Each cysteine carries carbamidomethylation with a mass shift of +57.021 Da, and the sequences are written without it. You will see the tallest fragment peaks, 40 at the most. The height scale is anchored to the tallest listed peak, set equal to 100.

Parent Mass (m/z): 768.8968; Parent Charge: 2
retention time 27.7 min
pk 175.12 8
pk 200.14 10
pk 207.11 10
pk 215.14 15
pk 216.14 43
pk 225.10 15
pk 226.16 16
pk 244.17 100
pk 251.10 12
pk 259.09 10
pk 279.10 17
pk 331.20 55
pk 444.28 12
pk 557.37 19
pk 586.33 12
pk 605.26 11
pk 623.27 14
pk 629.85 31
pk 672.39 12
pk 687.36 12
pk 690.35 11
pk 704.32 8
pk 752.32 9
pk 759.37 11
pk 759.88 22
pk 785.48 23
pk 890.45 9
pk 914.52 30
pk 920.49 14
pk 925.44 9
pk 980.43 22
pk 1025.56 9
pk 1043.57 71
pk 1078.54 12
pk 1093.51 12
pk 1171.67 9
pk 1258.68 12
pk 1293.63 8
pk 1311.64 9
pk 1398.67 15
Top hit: YDSKEELDILSPK
Confidence: 99%
Mods: none
Elemental formula: C68H109N15O25
Calculated mass: 1535.7719 Da
Precursor error: +4.6 ppm
Backbone bonds with an ion: 11 of 12
Measured neutral mass: 1535.779 Da
Assigned peaks:
internal SK: 216.14
y2-18: 226.16
y2: 244.17
a2: 251.10
internal EE: 259.09
b2: 279.10
y3: 331.20
y4: 444.28
y5: 557.37
y10^2: 586.33
b5-18: 605.26
b5: 623.27
y11^2: 629.85
y6: 672.39
y12^2: 687.36
b6: 752.32
precursor-18^2: 759.88
y7: 785.48
y8: 914.52
b8: 980.43
y9-18: 1025.56
y9: 1043.57
b9: 1093.51
y10: 1171.67
b11: 1293.63

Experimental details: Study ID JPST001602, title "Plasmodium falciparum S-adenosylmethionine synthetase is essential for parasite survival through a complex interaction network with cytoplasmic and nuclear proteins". Protease used: trypsin. Dissociation method: HCD.